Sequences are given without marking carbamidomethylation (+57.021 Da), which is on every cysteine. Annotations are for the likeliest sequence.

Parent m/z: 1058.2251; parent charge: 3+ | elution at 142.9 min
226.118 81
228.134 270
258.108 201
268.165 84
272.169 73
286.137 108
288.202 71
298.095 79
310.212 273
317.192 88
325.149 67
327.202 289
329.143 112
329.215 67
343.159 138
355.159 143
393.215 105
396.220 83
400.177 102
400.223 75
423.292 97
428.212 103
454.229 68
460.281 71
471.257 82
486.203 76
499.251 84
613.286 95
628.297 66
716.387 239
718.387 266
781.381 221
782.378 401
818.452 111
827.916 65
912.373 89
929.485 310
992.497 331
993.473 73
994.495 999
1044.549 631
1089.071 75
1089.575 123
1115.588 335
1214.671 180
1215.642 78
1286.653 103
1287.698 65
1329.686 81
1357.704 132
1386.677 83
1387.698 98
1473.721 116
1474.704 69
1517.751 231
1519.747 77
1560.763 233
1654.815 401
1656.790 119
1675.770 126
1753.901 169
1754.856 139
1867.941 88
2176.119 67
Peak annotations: y3 at 317.192 | y8 at 929.485 | y12 at 1357.704 | y13 at 1517.751 | y14 at 1654.815 | y14++ at 827.916 | y15 at 1753.901 | b4 at 343.159 | b5 at 400.177 | b6 at 499.251 | b7 at 628.297 | y20-NH3++ at 1115.588 | y23-H2O++ at 1214.671 | b4-H2O at 325.149 | a6 at 471.257 | GAP internal at 226.118 | AEG internal at 258.108 | APV internal at 268.165 | EGV internal at 286.137 | PVL internal at 310.212 | AAEG internal at 329.143 | PVLL internal at 423.292
Rank 1: AAAEGVEVAAGAPVLLVHCATQKPLCLEAAR
Assignment confidence: high
Formula: C137H230N40O42S2; Theoretical neutral mass: 3171.6533 Da; Mass error: +0.1 ppm; Explained intensity: 33%; Protein match: Uncharacterized protein (CHLRE_13g564400v5, A8HRH3); Protein's organism: Chlamydomonas reinhardtii; Observed mass: 3171.653 Da; Order taken from the database: A1-E4, V8-L16, A20-K23, P24-E28, A29-R31

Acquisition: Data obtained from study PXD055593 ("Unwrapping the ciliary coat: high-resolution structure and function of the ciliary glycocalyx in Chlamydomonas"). Species sampled: Chlamydomonas reinhardtii. Recorded for this sample: strain: M32; genotype: wild type; material: isolated cilia. Digest: trypsin. Which instrument and fragmentation? Q Exactive HF and HCD.